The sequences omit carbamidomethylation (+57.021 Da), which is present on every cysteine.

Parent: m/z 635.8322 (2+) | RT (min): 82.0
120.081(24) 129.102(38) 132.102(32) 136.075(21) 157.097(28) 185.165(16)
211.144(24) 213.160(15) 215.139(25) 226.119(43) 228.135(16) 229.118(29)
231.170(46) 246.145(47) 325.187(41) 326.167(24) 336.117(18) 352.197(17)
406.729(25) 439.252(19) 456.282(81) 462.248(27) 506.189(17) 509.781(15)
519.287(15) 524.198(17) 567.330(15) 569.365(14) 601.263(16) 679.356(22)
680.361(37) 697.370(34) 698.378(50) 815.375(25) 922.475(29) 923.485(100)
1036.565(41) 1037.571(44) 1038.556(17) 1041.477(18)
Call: GVVDSEDLPLNI
Confidence: 0.90
Alternative assignments: nothing close
Modifications: none; Molecular formula: C55H91N13O21; Theoretical neutral mass: 1269.6452 Da; Error: +3.6 ppm; Bonds covered: 5 of 11; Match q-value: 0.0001; Cleavage: one end was not made by the enzyme; Residues the ladder does not order: G1-V2, V3-D7, P9-L10
Peak assignments:
a2: 129.102
y1: 132.102
b2: 157.097
y2-H2O: 228.135
y2-NH3: 229.118
y2: 246.145
PLN internal: 325.187
y4-NH3: 439.252
y4: 456.282
y5: 569.365
b8: 815.375

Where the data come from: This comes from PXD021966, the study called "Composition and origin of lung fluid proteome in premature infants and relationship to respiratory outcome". The specimen is from Homo sapiens. Global proteomics of tracheal aspirate and plasma from intubated extremely premature infants with lung injury, to find the composition and origin of lung fluid proteins and candidate biomarkers of later respiratory outcome. This deposit contains tracheal aspirate and plasma runs from different infants. Experimental condition: material: tracheal aspirate; clinical group: intubated premature infant with lung injury. Cleavage enzyme: trypsin. Setup: Q Exactive, HCD.